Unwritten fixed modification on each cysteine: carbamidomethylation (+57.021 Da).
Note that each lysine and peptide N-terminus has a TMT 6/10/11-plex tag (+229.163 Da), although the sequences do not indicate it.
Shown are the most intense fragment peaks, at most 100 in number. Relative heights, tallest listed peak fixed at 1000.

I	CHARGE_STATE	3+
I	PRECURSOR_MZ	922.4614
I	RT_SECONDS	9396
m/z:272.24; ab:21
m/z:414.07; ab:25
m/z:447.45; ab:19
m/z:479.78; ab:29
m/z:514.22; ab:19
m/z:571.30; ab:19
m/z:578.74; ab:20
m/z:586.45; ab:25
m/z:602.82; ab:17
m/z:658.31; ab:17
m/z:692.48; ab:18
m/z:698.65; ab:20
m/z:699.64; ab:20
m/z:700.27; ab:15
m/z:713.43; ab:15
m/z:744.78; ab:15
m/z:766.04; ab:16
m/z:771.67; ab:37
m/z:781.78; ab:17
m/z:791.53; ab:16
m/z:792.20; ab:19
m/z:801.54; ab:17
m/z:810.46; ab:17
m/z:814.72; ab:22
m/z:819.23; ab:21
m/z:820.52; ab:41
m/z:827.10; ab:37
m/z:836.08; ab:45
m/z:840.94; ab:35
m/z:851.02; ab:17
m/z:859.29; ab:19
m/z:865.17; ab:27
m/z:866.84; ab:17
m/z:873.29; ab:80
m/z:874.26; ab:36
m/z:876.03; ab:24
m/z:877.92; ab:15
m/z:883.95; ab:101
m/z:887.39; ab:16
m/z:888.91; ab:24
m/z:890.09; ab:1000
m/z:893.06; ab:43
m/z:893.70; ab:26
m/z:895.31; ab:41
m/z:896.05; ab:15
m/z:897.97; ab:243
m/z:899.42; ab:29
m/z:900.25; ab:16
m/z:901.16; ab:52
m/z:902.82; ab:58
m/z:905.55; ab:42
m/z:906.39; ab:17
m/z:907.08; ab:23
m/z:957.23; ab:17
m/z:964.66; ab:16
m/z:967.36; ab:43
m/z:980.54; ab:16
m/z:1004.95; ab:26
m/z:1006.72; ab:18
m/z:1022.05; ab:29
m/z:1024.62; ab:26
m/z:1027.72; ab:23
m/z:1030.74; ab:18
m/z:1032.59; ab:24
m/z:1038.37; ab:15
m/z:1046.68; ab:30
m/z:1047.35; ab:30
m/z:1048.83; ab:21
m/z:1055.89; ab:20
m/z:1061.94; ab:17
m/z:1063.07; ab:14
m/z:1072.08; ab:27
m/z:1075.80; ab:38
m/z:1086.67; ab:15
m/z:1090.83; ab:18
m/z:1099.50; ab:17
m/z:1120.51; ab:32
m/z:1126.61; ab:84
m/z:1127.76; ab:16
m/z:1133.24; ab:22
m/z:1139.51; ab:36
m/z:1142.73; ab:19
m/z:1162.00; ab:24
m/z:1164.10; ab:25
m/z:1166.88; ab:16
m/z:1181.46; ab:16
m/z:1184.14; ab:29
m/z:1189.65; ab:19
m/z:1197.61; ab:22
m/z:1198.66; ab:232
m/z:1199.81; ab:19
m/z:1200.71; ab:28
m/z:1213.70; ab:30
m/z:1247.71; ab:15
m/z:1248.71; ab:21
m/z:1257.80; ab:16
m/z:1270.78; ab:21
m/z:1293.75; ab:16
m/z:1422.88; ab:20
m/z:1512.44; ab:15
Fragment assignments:
  272.24 y_2
  820.52 y_11++
  905.55 y_13++
  1027.72 b_9
  1126.61 b_10
  1164.10 b_18++
  1139.51 y_7-NH3
  1184.14 y_20-H3PO4++
  1198.66 b_19-H3PO4++
  890.09 precursor-H3PO4+++
  1127.76 b_10 isotope
Candidate: ASPAAAEEAVPEWASCLKS[Phospho]PR, probability 85%; else ASPAAAEEAVPEWAS[Phospho]CLKSPR, probability 10%
Chemical formula: C112[13C]8H192N29[15N]2O39PS | Monoisotopic mass: 2764.3661 Da | Error: -1.4 ppm | Matched intensity: 39% | Bond coverage: 5 of 20 | From protein: Synaptopodin (Synpo, Q8CC35) | Protein positions: 671-691 | Neutral mass: 2764.362 Da

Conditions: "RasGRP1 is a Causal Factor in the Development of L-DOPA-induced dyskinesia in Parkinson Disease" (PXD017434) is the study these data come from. Source species: Mus musculus. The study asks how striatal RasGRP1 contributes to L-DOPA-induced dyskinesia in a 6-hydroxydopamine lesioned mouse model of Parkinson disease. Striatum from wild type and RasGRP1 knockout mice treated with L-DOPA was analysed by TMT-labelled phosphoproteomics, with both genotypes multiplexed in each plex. Conditions of this sample: material: striatum; treatment: L-DOPA; extract: phosphopeptide enrichment (Fe-NTA). Digestion: trypsin. Measured on Orbitrap Fusion (CID). Fragment m/z values are accurate only to about 0.5.